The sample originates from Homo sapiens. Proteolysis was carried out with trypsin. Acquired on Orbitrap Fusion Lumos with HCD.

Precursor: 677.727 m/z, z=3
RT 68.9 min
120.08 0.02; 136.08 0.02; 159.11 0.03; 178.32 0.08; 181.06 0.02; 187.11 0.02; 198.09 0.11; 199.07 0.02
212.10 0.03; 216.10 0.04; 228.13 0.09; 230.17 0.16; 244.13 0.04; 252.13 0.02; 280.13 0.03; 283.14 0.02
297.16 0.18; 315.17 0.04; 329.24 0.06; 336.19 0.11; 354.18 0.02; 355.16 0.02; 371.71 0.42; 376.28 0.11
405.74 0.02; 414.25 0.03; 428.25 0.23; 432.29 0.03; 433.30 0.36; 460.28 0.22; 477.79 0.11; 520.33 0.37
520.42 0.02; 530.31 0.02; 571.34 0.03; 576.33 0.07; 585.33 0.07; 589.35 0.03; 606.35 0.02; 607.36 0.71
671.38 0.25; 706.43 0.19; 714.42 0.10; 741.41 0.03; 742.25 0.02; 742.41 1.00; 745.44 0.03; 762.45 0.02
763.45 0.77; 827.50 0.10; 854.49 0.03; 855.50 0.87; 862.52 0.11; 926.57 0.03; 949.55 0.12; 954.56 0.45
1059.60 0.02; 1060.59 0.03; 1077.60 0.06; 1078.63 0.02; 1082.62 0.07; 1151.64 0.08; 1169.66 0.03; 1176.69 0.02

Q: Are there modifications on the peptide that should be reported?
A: Yes. On the peptide: a TMT 6/10/11-plex tag on the N-terminus and a TMT 6/10/11-plex tag on K16.

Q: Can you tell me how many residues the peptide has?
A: It contains 16 residues.

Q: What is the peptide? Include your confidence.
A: [TMT6plex]-VMPNAIVQSVGVSSGK[TMT6plex]
Match probability: 99%

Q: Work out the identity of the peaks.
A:
376.28: y1 +K[TMT6plex]
433.30: y2 +G
520.33: y3 +S
607.36: y4 +S
706.43: y5 +V
763.45: y6 +G
862.52: y7 +V
949.55: y8 +S
1077.60: y9 +Q
329.24: b1 +[TMT6plex]-V
460.28: b2 +M
671.38: b4 +PN
742.41: b5 +A
855.50: b6 +I
954.56: b7 +V
1082.62: b8 +Q
1169.66: b9 +S
589.35: y4-H2O
745.44: y6-H2O
1059.60: y9-H2O
1060.59: y9-NH3
530.31: y9-H2O++
1151.64: b9-H2O
714.42: a5
827.50: a6
926.57: a7
159.11: int. SV-CO
187.11: int. SV
198.09: int. QS-H2O
212.10: int. PN
216.10: int. QS
228.13: int. VQ
244.13: int. SVG
283.14: int. PNA
297.16: int. VQS-H2O
315.17: int. VQS
428.25: int. IVQS
230.17: intact tag

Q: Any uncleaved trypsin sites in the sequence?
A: No.